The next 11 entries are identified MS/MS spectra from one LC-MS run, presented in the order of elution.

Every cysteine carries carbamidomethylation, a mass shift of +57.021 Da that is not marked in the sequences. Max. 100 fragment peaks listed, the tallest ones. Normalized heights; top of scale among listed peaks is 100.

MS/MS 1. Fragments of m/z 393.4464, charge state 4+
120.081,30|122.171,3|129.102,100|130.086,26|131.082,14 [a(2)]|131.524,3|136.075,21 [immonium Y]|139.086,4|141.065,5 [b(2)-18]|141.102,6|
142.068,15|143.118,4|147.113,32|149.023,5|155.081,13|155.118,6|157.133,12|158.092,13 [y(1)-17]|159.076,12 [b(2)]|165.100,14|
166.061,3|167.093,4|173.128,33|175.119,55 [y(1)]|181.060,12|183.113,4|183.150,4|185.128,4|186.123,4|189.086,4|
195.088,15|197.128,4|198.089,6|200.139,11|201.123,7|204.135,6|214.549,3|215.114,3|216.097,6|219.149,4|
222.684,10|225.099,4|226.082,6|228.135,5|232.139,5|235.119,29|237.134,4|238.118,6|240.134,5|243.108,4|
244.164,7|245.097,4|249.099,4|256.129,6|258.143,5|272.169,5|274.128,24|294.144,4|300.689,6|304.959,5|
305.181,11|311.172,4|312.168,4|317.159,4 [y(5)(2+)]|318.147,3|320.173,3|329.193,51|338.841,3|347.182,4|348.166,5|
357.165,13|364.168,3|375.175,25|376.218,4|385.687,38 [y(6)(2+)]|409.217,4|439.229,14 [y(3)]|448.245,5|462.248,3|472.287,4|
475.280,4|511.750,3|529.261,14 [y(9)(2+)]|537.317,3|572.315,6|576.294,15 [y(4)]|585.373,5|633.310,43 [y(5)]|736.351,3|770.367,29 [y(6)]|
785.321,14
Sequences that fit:
1. ASQNISTVHGHYTR: 99%
Modified residues: none; Matched intensity: 27%; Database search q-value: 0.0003; Stretches of unproven order: A1-S2, Q3-I5, S6-V8, Y12-T13

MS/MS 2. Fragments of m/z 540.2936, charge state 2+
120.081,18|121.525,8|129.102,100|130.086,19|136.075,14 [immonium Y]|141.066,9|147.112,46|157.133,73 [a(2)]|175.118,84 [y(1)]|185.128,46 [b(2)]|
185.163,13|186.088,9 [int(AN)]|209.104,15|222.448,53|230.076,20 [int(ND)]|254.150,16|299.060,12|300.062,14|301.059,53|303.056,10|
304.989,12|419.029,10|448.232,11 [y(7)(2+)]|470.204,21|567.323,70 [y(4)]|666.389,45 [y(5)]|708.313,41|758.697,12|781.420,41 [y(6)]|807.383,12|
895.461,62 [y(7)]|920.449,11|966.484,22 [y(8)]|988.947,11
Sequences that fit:
1. LANDVTYKR: 99%
Modified residues: none; Matched intensity: 49%; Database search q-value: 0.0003; Stretches of unproven order: T6-K8

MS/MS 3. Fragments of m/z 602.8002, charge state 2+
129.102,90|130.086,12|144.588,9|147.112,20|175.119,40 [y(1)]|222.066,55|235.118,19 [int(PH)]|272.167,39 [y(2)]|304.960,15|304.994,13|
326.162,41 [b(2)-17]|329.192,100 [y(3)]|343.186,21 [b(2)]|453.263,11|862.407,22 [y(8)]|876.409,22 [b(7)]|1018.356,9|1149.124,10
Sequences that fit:
1. WRPHSPDGPR: 90%
Modified residues: none; Matched intensity: 55%; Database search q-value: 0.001; Stretches of unproven order: W1-R2, P3-D7

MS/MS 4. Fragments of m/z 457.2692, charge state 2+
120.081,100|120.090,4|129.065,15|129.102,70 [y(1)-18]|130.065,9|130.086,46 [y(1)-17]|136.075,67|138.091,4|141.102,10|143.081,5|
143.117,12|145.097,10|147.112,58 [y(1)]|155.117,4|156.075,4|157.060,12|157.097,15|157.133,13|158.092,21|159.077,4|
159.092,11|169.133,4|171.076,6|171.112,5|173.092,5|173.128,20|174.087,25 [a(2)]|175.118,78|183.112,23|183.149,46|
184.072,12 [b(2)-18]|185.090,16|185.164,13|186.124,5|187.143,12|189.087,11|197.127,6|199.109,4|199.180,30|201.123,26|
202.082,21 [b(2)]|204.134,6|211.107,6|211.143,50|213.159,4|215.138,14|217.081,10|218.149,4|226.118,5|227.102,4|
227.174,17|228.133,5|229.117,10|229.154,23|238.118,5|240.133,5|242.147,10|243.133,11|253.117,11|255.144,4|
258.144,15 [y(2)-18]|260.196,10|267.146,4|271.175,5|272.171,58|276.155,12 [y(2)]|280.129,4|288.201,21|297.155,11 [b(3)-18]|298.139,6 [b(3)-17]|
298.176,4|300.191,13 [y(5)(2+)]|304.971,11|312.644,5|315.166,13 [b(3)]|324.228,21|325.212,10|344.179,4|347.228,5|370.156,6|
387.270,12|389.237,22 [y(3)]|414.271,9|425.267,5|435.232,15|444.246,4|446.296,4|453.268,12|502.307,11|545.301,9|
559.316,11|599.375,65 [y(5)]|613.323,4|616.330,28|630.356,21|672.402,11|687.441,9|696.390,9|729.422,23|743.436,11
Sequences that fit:
1. NSIPLLEK: 95%
Modified residues: none; Matched intensity: 24%; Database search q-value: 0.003; Stretches of unproven order: N1-S2, P4-L5

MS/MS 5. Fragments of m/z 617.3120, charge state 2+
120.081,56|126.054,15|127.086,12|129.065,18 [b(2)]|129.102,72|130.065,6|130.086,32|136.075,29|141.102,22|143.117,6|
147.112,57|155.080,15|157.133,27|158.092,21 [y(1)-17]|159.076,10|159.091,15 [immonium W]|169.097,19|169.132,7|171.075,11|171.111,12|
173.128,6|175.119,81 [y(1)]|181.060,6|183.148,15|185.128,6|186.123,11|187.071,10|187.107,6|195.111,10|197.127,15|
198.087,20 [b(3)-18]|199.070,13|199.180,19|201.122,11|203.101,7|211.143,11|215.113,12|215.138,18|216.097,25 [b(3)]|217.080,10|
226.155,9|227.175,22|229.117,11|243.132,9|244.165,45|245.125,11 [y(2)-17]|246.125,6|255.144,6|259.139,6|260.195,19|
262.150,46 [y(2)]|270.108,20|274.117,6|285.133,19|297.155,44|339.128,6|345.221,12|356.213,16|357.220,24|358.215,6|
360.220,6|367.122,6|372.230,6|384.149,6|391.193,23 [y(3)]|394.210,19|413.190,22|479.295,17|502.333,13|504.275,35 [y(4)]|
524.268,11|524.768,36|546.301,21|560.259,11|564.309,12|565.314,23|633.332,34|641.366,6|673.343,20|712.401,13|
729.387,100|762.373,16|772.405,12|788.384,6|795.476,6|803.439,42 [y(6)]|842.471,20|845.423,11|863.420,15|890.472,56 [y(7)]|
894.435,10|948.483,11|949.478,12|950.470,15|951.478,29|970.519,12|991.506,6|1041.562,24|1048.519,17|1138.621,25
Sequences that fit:
1. AGSQSWLIESR: 99%
Modified residues: none; Matched intensity: 21%; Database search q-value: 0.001; Stretches of unproven order: A1-G2, W6-L7
Further peaks fit a co-eluting peptide: FHQFLVSETESGNISR (3+), giving b(2) 285.133, b(3) 413.190, y(5) 546.301, b(4) 560.259, y(6) 633.332, b(5) 673.343, y(7) 762.373, y(8) 863.420

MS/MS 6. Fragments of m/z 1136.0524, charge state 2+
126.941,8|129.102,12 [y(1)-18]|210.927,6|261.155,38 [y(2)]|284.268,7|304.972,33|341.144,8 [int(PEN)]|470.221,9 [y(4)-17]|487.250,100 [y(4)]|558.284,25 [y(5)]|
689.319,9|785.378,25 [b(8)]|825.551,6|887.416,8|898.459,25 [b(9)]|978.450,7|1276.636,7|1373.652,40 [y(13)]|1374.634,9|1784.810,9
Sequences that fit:
1. KASPGTQDLPGIQTGMMAPENK: 90%
Modified residues: none; Matched intensity: 72%; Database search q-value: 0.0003; Stretches of unproven order: K1-D8, P10-M17, P19-E20, N21-K22

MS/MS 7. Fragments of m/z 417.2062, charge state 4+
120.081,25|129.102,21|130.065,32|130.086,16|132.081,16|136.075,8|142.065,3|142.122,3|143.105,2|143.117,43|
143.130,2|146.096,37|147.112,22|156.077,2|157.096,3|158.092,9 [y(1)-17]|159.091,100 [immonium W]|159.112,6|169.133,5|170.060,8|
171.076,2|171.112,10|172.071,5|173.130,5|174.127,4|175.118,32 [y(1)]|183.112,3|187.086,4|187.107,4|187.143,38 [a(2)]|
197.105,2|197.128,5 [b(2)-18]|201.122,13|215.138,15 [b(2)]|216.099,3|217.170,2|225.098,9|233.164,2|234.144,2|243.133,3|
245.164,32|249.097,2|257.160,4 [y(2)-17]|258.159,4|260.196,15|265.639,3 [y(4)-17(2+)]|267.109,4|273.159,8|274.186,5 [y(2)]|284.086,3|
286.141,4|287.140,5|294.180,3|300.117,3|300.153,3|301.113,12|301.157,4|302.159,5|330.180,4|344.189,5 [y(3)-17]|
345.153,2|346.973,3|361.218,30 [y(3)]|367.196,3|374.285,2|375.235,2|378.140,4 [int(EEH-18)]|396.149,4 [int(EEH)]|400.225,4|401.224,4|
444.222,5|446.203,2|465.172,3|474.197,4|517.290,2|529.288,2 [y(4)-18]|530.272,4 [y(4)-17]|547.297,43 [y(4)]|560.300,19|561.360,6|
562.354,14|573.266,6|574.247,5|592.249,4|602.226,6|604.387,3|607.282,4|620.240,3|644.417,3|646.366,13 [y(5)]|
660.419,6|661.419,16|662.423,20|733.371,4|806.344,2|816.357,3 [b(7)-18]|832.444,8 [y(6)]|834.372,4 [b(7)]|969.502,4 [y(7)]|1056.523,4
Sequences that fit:
1. TLEEHSHWVWSVR: 99%
Modified residues: none; Matched intensity: 36%; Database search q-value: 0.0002; Stretches of unproven order: T1-L2, E3-S6

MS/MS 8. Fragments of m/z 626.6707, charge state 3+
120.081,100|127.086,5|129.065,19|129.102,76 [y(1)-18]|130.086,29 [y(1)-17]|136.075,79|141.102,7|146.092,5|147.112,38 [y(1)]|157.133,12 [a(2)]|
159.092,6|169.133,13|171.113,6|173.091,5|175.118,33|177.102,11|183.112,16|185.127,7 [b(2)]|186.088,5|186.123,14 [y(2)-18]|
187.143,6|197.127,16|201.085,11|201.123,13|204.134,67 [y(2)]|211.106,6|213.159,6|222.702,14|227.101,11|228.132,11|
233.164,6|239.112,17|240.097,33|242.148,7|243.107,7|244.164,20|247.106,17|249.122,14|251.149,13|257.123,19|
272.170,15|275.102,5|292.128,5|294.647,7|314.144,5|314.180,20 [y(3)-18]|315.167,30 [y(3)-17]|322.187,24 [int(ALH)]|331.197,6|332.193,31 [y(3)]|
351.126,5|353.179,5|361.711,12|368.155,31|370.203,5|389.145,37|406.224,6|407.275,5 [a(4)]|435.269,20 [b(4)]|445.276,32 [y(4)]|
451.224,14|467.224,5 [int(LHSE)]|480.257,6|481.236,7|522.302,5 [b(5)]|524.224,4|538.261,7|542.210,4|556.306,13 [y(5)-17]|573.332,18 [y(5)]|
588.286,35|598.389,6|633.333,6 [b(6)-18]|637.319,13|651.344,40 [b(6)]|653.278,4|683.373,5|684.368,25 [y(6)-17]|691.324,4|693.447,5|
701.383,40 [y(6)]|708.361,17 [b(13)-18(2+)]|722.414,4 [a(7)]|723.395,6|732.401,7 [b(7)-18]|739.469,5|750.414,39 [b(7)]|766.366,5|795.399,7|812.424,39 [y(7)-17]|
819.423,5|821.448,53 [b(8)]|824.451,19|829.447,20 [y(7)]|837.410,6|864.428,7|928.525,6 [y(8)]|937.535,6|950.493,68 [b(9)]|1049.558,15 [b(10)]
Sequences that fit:
1. LALHSEVAEVQQQLQGK: 99%
Modified residues: none; Matched intensity: 48%; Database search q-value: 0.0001; Stretches of unproven order: L1-A2, L3-H4

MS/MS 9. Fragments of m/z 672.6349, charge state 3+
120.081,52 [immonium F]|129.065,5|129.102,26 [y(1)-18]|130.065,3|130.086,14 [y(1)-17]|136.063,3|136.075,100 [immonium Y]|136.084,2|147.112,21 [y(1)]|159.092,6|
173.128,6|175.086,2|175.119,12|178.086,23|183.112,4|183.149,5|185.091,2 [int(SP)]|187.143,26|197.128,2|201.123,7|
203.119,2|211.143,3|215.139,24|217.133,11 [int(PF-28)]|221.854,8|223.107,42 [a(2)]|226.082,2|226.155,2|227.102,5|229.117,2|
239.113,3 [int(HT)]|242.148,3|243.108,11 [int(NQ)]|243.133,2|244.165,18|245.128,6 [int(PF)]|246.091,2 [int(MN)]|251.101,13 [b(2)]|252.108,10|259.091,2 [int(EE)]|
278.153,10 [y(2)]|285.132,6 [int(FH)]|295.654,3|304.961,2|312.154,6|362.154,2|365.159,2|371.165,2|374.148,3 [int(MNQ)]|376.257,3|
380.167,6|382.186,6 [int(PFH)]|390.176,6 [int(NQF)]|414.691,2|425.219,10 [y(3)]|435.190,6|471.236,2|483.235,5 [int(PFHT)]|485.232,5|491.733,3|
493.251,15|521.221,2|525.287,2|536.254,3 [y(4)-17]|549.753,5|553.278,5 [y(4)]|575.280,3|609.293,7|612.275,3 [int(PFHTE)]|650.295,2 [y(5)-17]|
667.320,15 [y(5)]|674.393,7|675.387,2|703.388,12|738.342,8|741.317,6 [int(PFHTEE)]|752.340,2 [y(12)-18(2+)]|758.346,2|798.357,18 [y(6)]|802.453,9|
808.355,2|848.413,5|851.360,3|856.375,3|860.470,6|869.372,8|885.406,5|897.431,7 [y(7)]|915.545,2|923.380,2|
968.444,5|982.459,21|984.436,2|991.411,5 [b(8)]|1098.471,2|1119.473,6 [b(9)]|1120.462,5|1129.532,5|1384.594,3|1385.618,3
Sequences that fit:
1. YSPFHTEEQVMNQFMK: 99%
Modified residues: none; Matched intensity: 52%; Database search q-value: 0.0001; Stretches of unproven order: Y1-S2, P3-E8
Further peaks fit a co-eluting peptide: TLFPFEAEAYR (2+), giving y(1) 175.119, b(2) 215.139, y(5) 609.293, y(6) 738.342, y(7) 885.406, y(8) 982.459, y(9) 1129.532

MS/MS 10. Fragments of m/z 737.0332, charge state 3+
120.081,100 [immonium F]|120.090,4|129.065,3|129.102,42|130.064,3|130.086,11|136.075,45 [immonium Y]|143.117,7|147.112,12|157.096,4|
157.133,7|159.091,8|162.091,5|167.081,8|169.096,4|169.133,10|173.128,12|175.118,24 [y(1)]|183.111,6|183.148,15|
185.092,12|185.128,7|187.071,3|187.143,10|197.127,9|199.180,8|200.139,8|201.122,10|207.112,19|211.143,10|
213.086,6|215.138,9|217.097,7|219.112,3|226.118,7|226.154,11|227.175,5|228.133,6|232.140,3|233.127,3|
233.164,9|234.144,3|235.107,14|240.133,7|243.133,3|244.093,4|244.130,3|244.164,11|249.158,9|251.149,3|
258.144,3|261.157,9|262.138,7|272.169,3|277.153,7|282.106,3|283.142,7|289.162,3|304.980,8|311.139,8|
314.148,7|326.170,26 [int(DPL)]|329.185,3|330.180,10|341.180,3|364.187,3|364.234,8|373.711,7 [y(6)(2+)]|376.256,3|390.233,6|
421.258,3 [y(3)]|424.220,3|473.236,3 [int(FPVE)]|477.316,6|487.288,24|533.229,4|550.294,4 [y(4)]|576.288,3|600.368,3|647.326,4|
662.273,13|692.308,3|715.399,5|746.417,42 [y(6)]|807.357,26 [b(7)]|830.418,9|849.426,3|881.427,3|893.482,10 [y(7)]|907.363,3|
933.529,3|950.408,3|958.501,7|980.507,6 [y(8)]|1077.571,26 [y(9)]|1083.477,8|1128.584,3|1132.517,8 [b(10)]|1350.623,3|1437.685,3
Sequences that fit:
1. KYNANTDPLDPSFPVEFVR: 90%
Modified residues: none; Matched intensity: 36%; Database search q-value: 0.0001; Stretches of unproven order: K1-D7, P8-D10, P14-V15, F17-V18

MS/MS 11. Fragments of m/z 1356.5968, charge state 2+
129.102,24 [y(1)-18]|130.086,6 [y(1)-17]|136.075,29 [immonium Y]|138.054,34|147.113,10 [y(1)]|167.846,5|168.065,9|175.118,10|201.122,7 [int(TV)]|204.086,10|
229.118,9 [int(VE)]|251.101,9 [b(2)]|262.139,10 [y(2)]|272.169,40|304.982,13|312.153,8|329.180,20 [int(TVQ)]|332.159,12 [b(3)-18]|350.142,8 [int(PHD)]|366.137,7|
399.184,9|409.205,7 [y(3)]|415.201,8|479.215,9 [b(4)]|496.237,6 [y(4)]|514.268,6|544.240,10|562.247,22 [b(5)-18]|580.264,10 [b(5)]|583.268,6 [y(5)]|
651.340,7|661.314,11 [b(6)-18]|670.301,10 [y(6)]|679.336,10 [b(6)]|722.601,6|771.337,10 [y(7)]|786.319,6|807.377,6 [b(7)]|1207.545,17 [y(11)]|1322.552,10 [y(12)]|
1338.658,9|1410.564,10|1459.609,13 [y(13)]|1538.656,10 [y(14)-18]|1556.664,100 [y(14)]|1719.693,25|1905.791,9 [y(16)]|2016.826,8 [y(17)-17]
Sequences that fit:
1. YSVETVQWYPHDTGMFTSSSFDK: 99%
Modified residues: none; Matched intensity: 64%; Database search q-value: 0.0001; Stretches of unproven order: Y1-S2, V3-E4, W8-Y9, T13-F16

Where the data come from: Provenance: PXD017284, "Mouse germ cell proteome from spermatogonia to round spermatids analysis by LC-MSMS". The origin of the sample is Mus musculus. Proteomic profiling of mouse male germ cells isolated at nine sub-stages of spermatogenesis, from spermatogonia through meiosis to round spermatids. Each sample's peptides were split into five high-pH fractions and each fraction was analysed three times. Experimental condition: material: male germ cells; fraction: fraction 3. Proteolytic enzyme: trypsin. Which instrument and fragmentation? Q Exactive HF and HCD.